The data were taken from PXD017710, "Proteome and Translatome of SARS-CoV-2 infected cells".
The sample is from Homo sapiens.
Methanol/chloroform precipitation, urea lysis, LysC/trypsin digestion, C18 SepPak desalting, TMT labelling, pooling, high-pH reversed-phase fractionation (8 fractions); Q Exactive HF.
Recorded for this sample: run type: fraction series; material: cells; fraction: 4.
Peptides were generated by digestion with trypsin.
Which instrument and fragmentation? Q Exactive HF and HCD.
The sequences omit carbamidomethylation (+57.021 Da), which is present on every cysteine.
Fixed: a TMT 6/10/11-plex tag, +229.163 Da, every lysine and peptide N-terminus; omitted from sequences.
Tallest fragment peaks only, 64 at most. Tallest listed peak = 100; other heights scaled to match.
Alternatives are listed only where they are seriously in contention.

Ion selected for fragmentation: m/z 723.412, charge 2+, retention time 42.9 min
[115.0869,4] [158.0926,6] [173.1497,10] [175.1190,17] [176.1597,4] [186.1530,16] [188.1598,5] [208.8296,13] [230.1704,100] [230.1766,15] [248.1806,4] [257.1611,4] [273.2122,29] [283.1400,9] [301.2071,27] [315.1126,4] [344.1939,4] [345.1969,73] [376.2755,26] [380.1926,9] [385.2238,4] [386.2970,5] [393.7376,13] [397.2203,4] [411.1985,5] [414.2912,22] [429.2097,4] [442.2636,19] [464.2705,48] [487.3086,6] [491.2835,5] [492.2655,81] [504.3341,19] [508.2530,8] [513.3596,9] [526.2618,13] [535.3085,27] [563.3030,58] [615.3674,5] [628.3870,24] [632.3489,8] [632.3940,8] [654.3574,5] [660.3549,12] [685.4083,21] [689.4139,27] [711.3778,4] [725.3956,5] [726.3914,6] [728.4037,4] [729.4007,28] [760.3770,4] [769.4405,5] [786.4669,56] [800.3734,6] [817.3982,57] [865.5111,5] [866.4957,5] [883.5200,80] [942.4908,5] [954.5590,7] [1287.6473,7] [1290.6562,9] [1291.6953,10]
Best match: DFAPPGQQK (very high)
Calculated mass: 1444.8080 Da
Matched intensity: 63%
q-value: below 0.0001
Protein match: Voltage-gated monoatomic cation channel TMEM109 (TMEM109, Q9BVC6)
Protein positions: 38-46
Taxon: Homo sapiens
Measured neutral mass: 1444.809 Da
Stretches of unproven order: none
What each peak is:
[115.0869,4](unassigned) [158.0926,6](unassigned) [173.1497,10](unassigned) [175.1190,17](unassigned) [176.1597,4](unassigned) [186.1530,16](unassigned) [188.1598,5](unassigned) [208.8296,13](unassigned) [230.1704,100](intact tag) [230.1766,15](unassigned) [248.1806,4](unassigned) [257.1611,4](unassigned) [273.2122,29](unassigned) [283.1400,9](int PGQ) [301.2071,27](unassigned) [315.1126,4](unassigned) [344.1939,4](unassigned) [345.1969,73](b1) [376.2755,26](y1) [380.1926,9](int PPGQ) [385.2238,4](y5-NH3²⁺) [386.2970,5](unassigned) [393.7376,13](y5²⁺) [397.2203,4](unassigned) [411.1985,5](int PGQQ) [414.2912,22](unassigned) [429.2097,4](unassigned) [442.2636,19](y6²⁺) [464.2705,48](a2) [487.3086,6](y2-NH3) [491.2835,5](unassigned) [492.2655,81](b2) [504.3341,19](y2) [508.2530,8](int PPGQQ) [513.3596,9](unassigned) [526.2618,13](unassigned) [535.3085,27](a3) [563.3030,58](b3) [615.3674,5](y3-NH3) [628.3870,24](unassigned) [632.3489,8](unassigned) [632.3940,8](y3) [654.3574,5](unassigned) [660.3549,12](b4) [685.4083,21](unassigned) [689.4139,27](y4) [711.3778,4](unassigned) [725.3956,5](unassigned) [726.3914,6](unassigned) [728.4037,4](unassigned) [729.4007,28](unassigned) [760.3770,4](unassigned) [769.4405,5](y5-NH3) [786.4669,56](y5) [800.3734,6](unassigned) [817.3982,57](unassigned) [865.5111,5](unassigned) [866.4957,5](y6-NH3) [883.5200,80](y6) [942.4908,5](b7) [954.5590,7](y7) [1287.6473,7](unassigned) [1290.6562,9](unassigned) [1291.6953,10](unassigned)
Likely also present: ALVDGPCTQVR [z=2] - y1 175.1190, b2 414.2912, b3 513.3596, b4 628.3870, b5 685.4083, y6 760.3770, y7 817.3982